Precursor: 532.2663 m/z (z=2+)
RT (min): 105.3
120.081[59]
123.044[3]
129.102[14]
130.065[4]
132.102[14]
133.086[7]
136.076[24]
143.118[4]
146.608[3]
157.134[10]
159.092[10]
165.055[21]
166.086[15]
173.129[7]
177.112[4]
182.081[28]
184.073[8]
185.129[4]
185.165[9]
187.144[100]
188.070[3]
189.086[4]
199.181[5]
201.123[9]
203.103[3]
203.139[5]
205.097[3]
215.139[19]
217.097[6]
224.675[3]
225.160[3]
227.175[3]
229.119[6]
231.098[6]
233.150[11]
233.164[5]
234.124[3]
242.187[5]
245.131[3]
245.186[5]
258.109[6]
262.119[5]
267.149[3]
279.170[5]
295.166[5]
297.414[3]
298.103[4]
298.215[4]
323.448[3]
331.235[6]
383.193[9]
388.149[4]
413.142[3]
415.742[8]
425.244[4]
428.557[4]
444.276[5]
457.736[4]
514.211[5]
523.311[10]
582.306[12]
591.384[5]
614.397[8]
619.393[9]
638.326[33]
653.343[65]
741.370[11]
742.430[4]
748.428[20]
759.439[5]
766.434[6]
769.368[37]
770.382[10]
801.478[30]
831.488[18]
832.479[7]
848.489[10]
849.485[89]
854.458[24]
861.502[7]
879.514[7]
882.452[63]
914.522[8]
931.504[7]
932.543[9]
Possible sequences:
1. (-17.03)-QADIARMLY (99%)
Mods: cyclisation to pyroglutamate on the N-terminus | Error: +1.2 ppm | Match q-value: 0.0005 | Taxon: Homo sapiens
Ion assignments: 136.076 imm(Y); 182.081 y1; 295.166 y2; 298.103 b3; 582.306 y4; 638.326 b6; 653.343 y5; 741.370 a7; 766.434 y6; 769.368 b7; 854.458 a8; 882.452 b8

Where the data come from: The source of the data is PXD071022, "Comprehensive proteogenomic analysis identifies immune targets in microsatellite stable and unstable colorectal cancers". Sample species: Homo sapiens. Experimental condition: material: primary tumor tissue (colon); clinical group: colorectal signet ring cell carcinoma; extract: HLA class I peptides (W6/32 immunoprecipitation). No protease digestion was performed before the peptides were measured. The mass spectrometer was Orbitrap Ascend.